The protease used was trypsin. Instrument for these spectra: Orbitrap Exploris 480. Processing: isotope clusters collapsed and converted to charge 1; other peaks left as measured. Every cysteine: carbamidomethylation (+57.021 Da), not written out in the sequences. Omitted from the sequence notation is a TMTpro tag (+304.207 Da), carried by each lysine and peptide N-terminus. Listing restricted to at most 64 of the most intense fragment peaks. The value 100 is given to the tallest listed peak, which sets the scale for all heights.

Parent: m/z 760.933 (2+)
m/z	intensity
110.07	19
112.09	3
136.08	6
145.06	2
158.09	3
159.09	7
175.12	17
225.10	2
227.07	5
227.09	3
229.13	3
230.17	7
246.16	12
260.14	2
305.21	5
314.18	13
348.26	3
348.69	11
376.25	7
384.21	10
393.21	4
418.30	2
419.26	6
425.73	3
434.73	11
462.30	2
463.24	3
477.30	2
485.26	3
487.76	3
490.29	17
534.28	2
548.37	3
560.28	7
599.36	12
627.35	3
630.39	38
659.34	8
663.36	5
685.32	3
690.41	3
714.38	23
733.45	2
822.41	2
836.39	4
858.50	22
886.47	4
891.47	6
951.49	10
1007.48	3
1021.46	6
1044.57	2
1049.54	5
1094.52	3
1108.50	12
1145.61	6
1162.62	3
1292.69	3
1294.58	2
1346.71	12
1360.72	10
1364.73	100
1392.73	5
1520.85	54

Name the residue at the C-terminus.
Arginine (R).

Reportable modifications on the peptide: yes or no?
None to report.

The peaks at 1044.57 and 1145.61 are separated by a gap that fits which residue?
Measured gap 101.04 versus residue mass 101.05: a match to threonine (T).

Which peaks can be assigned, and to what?
imm(R-17) = 112.09 | y1-17 = 158.09 | y1 = 175.12 | y2-17 = 229.13 | y2 = 246.16 | whole tag = 305.21 | a1 = 348.26 | b1 = 376.25 | b2 = 477.30 | y6 = 630.39 | b4 = 663.36 | y8 = 858.50 | b6 = 891.47 | y10 = 1044.57 | b8 = 1049.54 | y11 = 1145.61 | b9 = 1162.62 | precursor = 1520.85

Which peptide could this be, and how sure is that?
ATADLDTGLIAR
Confidence: 99%

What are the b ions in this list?
b1, b2, b4, b6, b8 and b9.